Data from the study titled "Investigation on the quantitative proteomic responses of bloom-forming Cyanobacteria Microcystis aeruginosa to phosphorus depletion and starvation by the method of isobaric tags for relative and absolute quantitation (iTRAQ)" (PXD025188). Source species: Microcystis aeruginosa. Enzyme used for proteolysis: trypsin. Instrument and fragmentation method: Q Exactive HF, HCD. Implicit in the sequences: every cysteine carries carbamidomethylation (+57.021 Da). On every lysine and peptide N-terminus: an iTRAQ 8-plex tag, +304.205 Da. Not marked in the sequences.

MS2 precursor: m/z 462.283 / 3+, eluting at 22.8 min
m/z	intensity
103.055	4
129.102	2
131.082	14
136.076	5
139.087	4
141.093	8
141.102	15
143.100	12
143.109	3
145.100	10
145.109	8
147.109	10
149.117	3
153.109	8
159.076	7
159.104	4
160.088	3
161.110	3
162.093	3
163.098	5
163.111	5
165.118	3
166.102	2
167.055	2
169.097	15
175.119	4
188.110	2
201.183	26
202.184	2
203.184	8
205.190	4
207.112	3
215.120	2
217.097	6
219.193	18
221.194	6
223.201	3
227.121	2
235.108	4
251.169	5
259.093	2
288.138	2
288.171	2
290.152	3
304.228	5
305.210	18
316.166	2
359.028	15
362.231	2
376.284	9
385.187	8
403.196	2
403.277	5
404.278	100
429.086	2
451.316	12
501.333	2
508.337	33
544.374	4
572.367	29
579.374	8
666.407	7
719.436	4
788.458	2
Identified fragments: 305.21 = cleaved tag | 316.17 = internal-PAF | 376.28 = a1 | 403.20 = internal-PAFS | 404.28 = b1 | 451.32 = y1 | 501.33 = b2 | 508.34 = y2 | 544.37 = a3 | 572.37 = b3 | 579.37 = y3 | 666.41 = y4 | 719.44 = b4 | 788.46 = b5-H2O
Sequence: VPAFSAGK (near certain)
Modified residues: only the fixed ones
Intensity explained: 44%
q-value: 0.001
Taxon: Microcystis aeruginosa
Observed mass: 1383.827 Da